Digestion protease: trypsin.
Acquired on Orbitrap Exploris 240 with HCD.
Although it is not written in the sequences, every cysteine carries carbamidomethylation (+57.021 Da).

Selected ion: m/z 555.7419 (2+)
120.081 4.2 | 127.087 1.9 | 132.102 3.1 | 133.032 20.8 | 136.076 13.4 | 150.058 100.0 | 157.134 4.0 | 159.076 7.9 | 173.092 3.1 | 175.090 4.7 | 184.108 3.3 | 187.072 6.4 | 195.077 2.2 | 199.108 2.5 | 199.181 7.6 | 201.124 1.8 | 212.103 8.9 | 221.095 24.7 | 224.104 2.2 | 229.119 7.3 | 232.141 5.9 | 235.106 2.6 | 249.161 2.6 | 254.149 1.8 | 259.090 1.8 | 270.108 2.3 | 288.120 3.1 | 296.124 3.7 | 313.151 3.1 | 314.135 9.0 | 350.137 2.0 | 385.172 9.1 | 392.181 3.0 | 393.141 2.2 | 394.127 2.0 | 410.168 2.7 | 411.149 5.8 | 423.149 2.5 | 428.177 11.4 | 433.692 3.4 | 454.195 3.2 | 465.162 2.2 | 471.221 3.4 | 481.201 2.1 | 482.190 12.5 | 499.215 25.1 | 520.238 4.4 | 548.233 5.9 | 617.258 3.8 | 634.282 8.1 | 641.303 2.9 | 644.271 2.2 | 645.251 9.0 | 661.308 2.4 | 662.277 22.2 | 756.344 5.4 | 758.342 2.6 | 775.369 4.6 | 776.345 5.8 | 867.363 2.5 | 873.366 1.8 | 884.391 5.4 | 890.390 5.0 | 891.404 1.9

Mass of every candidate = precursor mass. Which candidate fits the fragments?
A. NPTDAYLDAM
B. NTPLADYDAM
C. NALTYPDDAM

NPTDAYLDAM, listed as A. Matched fragment ions of the b and y series: 9 for A, 5 for B and 4 for C.

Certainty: confident, 99%
Peak identities: 136.076: imm. Y, 150.058: y1, 159.076: internal DA-CO, 184.108: a2, 187.072: internal DA, 195.077: b2-NH3, 199.108: internal PT, 201.124: internal LD-CO, 212.103: b2, 221.095: y2, 229.119: internal LD, 235.106: internal AY, 270.108: internal TDA-H2O, 288.120: internal TDA, 296.124: b3-NH3, 313.151: b3, 314.135: internal PTD, 350.137: internal DAY, 385.172: internal PTDA, 392.181: internal YLD, 410.168: b4-H2O, 411.149: b4-NH3, 428.177: b4, 471.221: a5, 481.201: b5-H2O, 482.190: b5-NH3, 499.215: b5, 548.233: internal PTDAY, 634.282: a6, 644.271: b6-H2O, 645.251: b6-NH3, 662.277: b6, 758.342: b7-NH3, 775.369: b7, 873.366: b8-NH3, 890.390: b8